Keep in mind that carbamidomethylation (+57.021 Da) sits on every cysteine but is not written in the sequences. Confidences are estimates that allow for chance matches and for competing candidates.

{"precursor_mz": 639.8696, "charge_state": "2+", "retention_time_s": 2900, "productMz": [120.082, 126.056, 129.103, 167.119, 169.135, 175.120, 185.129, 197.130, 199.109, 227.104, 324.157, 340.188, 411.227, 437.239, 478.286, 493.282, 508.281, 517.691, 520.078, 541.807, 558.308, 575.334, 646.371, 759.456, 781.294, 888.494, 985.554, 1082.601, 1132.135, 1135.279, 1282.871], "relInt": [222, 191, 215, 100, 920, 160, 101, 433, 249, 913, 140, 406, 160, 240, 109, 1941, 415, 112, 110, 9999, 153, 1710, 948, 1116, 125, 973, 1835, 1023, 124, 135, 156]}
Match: PVPPELAPFVGR (confident)
Modifications: none | Formula: C61H95N15O15 | Theoretical neutral mass: 1277.7132 Da | Share of listed intensity explained: 95% | Cleavages seen: 7 of 11 | Protein: BAR/IMD domain-containing adapter protein 2 (BAIAP2, Q9UQB8) | Location: 278-289
Fragment annotation: 175.120 y1, 575.334 y5, 646.371 y6, 759.456 y7, 888.494 y8, 985.554 y9, 493.282 y9++, 1082.601 y10, 541.807 y10++, 197.130 b2, 558.308 y5-NH3, 169.135 a2, 185.129 int(LA), 199.109 int(PE-CO), 227.104 int(PE), 324.157 int(PPE), 340.188 int(PEL), 411.227 int(PELA), 437.239 int(PPEL), 508.281 int(PPELA), 120.082 imm F

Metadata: Organism of origin: Homo sapiens. MS2 fragmentation method: HCD.